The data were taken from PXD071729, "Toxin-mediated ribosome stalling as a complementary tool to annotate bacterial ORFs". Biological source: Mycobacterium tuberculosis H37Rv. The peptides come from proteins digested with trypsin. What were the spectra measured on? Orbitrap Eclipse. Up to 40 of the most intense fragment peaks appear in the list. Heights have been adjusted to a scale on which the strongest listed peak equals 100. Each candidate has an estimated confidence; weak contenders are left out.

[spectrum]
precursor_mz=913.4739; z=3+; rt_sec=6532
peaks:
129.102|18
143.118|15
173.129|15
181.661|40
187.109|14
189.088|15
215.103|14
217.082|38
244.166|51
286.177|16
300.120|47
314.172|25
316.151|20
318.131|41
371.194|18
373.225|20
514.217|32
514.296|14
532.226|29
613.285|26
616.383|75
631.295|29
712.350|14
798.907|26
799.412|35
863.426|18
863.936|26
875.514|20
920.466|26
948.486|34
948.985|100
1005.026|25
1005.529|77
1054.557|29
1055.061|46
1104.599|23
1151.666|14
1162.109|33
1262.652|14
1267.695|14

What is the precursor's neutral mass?
Neutral mass: 2737.400 Da; formula: (m/z − 1.00728) × 3.

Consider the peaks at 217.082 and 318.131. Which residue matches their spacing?
That is a gap of 101.049, so it matches threonine (T) (residue mass 101.048).

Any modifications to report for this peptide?
No modification to report.

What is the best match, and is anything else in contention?
TDTVDVVLGLESGADDYIMKPFKPK, 99%

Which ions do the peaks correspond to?
129.102 (y1-H2O), 187.109 (internal VD-CO), 189.088 (a2), 215.103 (internal VD), 217.082 (b2), 244.166 (y2), 300.120 (b3-H2O), 314.172 (internal VDV), 316.151 (internal DTV), 318.131 (b3), 373.225 (internal IMK), 514.217 (b5-H2O), 532.226 (b5), 613.285 (b6-H2O), 616.383 (y5), 631.295 (b6), 712.350 (b7-H2O), 798.907 (y14++), 799.412 (y14++ iso1), 863.426 (y15++), 863.936 (y15++ iso1), 875.514 (y7), 948.486 (y17++), 1005.026 (y18++), 1054.557 (y19++), 1055.061 (y19++ iso1), 1151.666 (y9)

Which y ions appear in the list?
y2, y5, y7, y9, y14, y15, y17, y18 and y19.

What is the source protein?
DNA-binding response regulator MtrA (mtrA, P9WGM7), residues 86 to 110.